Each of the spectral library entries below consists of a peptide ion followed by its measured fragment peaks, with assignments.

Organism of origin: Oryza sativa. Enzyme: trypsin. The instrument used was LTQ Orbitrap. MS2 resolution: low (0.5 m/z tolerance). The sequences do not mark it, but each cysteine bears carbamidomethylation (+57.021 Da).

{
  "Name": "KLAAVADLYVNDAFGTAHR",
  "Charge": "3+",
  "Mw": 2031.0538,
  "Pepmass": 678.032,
  "mz_array": [344.83,380.23,383.34,483.24,484.23,494.88,541.29,542.34,544.17,625.49,637.32,651.41,666.44,669.40,670.41,688.34,689.29,740.13,759.48,775.53,782.39,783.27,824.98,860.65,874.36,875.39,895.78,896.56,929.58,943.89,945.45,946.48,952.65,953.59,988.53,989.49,1044.41,1087.39,1088.38,1344.57],
  "intensity_array": [81,78,107,133,148,111,661,125,106,128,156,66,234,109,71,110,67,96,211,303,166,90,160,243,173,75,396,537,145,98,284,165,999,176,304,127,156,103,69,76],
  "annotation": ["y6^2","y7^2","","b5","y4","y9^2","y5","y5 13C","y10^2","","b12^2","b7-H2O","","b7","","y6","","y13^2","y7","y14^2","b8","b8 13C","y15^2","y16^2","y8","y8 13C","y17^2","","b18^2","y18-NH3^2 or y18-H2O^2","b9","b9 13C","y18^2","","y9","y9 13C","","y10","y10 13C","b13"]
}
Certainty: 99%

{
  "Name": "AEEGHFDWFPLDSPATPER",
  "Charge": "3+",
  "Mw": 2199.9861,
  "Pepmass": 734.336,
  "mz_array": [326.29,335.73,401.32,502.35,524.23,532.95,542.02,546.41,560.22,573.46,606.43,608.87,615.41,651.36,665.41,670.38,671.40,683.39,716.05,716.97,722.65,723.41,757.46,766.53,785.54,850.49,854.30,872.46,873.63,891.82,892.51,901.12,972.36,973.52,1064.46,1065.61,1082.49,1119.38,1120.51,1531.52],
  "intensity_array": [60,75,192,92,55,609,999,200,147,65,63,313,161,106,247,557,95,56,80,54,260,86,336,365,92,50,70,384,94,127,80,248,141,70,81,57,237,954,392,50],
  "annotation": ["","y6^2","y3","y4","b5","y10-H2O^2","y10^2","","b9^2","y5","y11-H2O^2","b10^2","y11^2","","b11^2","y6","","","","","b12^2","","y7","b13^2","","b15^2","y8-H2O","y8","y8 13C","b16-H2O^2","","b16^2","b8","b8 13C","","","y10","b9","b9 13C","b13"]
}
Certainty: 99%

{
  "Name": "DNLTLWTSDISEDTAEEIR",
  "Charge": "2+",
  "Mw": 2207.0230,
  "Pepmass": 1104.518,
  "mz_array": [417.38,539.12,546.44,617.40,718.43,726.31,743.42,802.47,826.20,827.26,833.54,844.30,962.54,1028.23,1049.54,1050.53,1086.64,1123.46,1124.41,1141.32,1142.37,1159.38,1160.53,1162.47,1163.57,1226.73,1277.50,1364.59,1365.58,1375.43,1447.71,1465.63,1466.74,1633.55,1651.69,1652.70,1662.44,1764.62,1791.63,1920.69],
  "intensity_array": [98,109,122,88,153,178,187,81,105,104,223,108,205,85,999,212,246,95,129,176,179,345,96,211,92,88,237,275,164,92,98,680,215,92,589,313,96,97,180,133],
  "annotation": ["y3","b5-H2O","y4","y5","y6","b6-NH3","b6","","b7-H2O or y14^2","","y7","b7","y8","b9-H2O","y9","y9 13C","","","","b10-H2O","b10-NH3","b10","b10 13C","y10","y10 13C","","y11","y12","y12 13C","b12","y13-H2O","y13","y13 13C","y14-H2O","y14","y14 13C","","y15","b16","b17"]
}
Certainty: 99%